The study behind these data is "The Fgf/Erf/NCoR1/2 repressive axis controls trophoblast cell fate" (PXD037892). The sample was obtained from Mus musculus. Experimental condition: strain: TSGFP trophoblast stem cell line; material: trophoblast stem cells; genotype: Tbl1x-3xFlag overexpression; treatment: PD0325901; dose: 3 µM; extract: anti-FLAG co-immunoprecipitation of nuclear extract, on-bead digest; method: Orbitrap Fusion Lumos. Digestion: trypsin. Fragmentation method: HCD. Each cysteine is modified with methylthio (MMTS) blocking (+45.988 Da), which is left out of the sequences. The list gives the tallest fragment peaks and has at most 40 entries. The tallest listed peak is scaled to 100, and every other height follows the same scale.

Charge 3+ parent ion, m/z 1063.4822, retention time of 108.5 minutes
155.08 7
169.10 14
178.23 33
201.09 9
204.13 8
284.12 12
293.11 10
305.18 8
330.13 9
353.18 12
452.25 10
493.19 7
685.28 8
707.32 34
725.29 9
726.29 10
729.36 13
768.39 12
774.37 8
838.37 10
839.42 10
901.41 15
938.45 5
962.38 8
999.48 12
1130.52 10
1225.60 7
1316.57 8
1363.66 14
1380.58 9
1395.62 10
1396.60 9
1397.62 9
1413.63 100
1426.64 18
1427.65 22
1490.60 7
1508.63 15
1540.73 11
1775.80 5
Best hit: EAEYEESVAKEDQPAVPGETQGDNYFTGK (90%)
Modified residues: none; Formula: C137H202N34O54; Theoretical neutral mass: 3187.4106 Da; Error: +4.5 ppm; Explained intensity: 59%; Bond coverage: 13 of 28; Precursor neutral mass: 3187.425 Da; Order taken from the database: E1-A2, E5-D12, P14-V16, G18-E19, T20-Q21, G22-D23, N24-Y25, G28-K29
Explained peaks:
1413.63,y_13
707.32,y_13++
901.41,y_8
1508.63,b_13
169.10,internal PA
729.36,y_6
284.12,internal PGE
293.11,internal EY
1130.52,y_10
452.25,y_4
1395.62,y_13-H2O
330.13,b_3
1396.60,y_13-NH3
201.09,b_2
1380.58,b_12
204.13,y_2
1316.57,y_12
305.18,y_3
493.19,b_4
155.08,internal PG
1775.80,b_16